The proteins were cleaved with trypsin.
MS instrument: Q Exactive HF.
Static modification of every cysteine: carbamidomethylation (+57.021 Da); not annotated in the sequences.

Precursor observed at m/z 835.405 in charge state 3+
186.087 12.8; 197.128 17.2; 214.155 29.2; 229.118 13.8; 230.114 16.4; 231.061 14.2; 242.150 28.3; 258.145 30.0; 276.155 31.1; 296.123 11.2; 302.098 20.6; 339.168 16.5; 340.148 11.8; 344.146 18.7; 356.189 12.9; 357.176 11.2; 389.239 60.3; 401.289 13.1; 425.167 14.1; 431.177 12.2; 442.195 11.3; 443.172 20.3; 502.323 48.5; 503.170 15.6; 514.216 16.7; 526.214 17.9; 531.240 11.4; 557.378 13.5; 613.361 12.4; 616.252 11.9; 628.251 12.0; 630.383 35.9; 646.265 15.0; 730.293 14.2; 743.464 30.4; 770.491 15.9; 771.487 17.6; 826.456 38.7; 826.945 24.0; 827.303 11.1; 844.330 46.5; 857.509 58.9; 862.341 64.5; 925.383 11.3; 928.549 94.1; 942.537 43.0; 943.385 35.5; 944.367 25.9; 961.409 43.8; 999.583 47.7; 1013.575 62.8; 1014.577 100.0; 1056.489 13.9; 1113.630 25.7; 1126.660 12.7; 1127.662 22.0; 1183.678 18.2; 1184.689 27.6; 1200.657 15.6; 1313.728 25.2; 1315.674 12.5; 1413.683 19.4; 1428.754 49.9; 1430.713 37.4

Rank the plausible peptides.
QTTEADTDVIDDSNAANLQILEK
Match confidence: firm

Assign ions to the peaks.
186.087 = internal NA | 229.118 = internal ID | 230.114 = b(2) | 231.061 = internal DD | 258.145 = y(2)-H2O | 276.155 = y(2) | 344.146 = internal IDD | 389.239 = y(3) | 431.177 = internal DTDV | 442.195 = b(4)-H2O | 443.172 = b(4)-NH3 | 502.323 = y(4) | 514.216 = b(5)-NH3 | 531.240 = b(5) | 613.361 = y(5)-NH3 | 628.251 = b(6)-H2O | 630.383 = y(5) | 646.265 = b(6) | 730.293 = b(7)-NH3 | 743.464 = y(6) | 844.330 = b(8)-H2O | 857.509 = y(7) | 862.341 = b(8) | 928.549 = y(8) | 961.409 = b(9) | 999.583 = y(9) | 1056.489 = b(10)-H2O | 1113.630 = y(10) | 1200.657 = y(11) | 1315.674 = y(12) | 1413.683 = y(13)-NH3 | 1430.713 = y(13)
Further peaks fit a co-eluting peptide: QLDEGIAGDNVGVLLR/2 at m/z 834.95, with 242.150 = b(2) | 357.176 = b(3) | 401.289 = y(3) | 557.378 = y(5) | 770.491 = y(7) | 942.537 = y(9) | 1013.575 = y(10) | 1126.660 = y(11) | 1183.678 = y(12)